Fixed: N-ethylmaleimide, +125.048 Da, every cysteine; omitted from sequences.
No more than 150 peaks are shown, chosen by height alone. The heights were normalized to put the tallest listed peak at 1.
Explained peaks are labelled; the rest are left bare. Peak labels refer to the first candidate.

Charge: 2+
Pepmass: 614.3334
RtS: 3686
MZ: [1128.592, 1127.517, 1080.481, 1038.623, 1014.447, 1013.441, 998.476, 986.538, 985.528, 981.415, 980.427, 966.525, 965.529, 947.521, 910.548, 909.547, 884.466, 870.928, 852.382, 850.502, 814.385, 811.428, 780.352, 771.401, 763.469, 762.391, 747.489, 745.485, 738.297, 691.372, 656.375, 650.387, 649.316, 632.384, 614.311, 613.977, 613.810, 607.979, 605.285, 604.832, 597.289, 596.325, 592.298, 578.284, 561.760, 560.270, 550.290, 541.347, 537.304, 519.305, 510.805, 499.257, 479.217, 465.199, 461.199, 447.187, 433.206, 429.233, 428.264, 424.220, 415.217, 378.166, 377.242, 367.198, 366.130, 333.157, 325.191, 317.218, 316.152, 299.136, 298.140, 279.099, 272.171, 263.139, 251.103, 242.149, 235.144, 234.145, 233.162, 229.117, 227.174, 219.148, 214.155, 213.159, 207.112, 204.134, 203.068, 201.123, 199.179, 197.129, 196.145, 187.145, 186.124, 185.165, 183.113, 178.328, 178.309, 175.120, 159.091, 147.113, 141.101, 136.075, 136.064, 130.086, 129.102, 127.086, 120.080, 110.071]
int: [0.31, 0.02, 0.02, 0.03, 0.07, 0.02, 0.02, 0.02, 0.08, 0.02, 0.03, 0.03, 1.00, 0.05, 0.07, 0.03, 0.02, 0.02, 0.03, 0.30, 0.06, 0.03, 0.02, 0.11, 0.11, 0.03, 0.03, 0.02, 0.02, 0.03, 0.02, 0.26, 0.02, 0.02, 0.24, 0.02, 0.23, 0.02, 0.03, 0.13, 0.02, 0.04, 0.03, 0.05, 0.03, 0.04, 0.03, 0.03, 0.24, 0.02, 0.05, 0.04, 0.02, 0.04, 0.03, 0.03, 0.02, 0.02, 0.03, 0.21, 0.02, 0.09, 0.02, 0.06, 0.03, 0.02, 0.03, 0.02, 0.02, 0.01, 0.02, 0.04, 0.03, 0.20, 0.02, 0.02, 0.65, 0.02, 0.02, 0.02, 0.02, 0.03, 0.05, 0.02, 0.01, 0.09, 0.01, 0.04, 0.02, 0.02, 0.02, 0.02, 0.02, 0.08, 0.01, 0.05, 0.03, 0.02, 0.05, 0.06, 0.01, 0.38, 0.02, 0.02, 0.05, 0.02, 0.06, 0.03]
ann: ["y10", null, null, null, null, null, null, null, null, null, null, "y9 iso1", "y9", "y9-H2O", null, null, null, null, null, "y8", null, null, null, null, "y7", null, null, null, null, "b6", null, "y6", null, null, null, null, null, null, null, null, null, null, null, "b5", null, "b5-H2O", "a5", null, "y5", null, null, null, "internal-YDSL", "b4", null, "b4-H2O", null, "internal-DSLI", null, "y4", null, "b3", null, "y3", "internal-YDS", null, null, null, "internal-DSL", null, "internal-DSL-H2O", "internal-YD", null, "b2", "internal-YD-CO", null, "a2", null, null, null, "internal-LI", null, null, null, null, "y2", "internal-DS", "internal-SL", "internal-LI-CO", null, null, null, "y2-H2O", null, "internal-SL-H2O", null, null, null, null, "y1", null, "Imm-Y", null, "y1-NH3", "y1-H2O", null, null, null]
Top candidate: VYDSLIIGYGK
Certainty: 0.99
Modified residues: none | Formula: C58H90N12O17 | Theoretical neutral mass: 1226.6547 Da | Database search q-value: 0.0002

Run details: Organisms in this study: Yarrowia lipolytica and Rhodotorula toruloides. Sample conditions: strain: IFO0880; material: cells; method: label-free data-dependent acquisition, Orbitrap Fusion Lumos. The sample was digested using trypsin. Fragmentation by HCD.